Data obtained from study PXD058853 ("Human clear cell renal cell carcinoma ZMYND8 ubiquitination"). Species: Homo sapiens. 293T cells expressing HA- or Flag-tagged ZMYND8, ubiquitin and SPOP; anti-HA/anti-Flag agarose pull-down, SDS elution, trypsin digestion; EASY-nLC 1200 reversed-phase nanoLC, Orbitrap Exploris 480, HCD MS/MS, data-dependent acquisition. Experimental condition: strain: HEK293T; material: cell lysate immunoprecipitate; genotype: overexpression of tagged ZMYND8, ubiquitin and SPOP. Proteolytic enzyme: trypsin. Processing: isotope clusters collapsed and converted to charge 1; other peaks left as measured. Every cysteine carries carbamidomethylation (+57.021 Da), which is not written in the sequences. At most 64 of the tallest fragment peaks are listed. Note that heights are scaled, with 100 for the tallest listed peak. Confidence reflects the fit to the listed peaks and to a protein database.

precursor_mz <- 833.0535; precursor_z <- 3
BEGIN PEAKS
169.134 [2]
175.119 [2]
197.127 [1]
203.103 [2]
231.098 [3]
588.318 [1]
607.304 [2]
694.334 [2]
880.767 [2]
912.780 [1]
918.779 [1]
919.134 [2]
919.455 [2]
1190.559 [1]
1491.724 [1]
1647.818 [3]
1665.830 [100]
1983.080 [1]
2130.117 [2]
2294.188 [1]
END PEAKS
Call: GLDQQFAGLDLNSSDNQSGGSTASK
Confidence: 0.60
Alternatives: another sequence or form, 0.40
Precursor neutral mass: 2496.139 Da
What each peak is:
- 607.304: y7
- 694.334: y8